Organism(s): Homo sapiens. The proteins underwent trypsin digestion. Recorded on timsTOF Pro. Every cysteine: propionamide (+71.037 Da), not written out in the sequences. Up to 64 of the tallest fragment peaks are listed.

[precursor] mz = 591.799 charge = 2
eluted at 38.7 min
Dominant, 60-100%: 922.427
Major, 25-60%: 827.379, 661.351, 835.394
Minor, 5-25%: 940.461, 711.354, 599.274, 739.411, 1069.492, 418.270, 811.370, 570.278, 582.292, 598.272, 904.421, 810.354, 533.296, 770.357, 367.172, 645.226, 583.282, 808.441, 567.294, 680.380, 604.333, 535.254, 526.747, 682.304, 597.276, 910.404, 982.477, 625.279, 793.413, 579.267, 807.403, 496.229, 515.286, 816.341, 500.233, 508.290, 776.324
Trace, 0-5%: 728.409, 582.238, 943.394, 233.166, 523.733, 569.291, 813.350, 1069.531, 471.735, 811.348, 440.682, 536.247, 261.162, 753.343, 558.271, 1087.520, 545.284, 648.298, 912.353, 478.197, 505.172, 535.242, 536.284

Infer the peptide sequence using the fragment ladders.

The precursor sits at m/z 591.799 with charge 2+, so the neutral mass is 1181.583 Da.

y series from the C-terminal end, starting value H2O + H+ (19.018):
y 418.270: +399.252 = an unread stretch
y 533.296: +115.026 = D
y 604.333: +71.037 = A
y 661.351: +57.018 = G
y 835.394: +174.043 = C(+71.04)
y 922.427: +87.033 = S
y 1069.492: +147.065 = F
The gap from the last y ion to the whole peptide (MH+) is 113.10, which corresponds to L/I

b series, N-terminal end first, starting from the mass of a proton (1.007):
b2 261.162: +260.155 = a gap, perhaps F + L/I
b 579.267: +318.105 = an unread stretch

Partial sequence: LFSCGAD[399.252 Da]. Leu and Ile weigh the same, so both are written L.

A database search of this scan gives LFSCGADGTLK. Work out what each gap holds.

- GTLK: calculated 399.248, observed 399.252
Its calculated mass is 1181.575 Da, and the precursor gives 1181.583.

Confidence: almost certain, 99%
Fragment assignments: 233.17 a2, 261.16 b2, 418.27 y4, 515.29 y5-H2O, 526.75 y10-NH3++, 533.30 y5, 535.25 y10++, 579.27 b5, 583.28 parent-NH3++, 604.33 y6, 661.35 y7, 835.39 y8, 904.42 y9-H2O, 922.43 y9, 1069.49 y10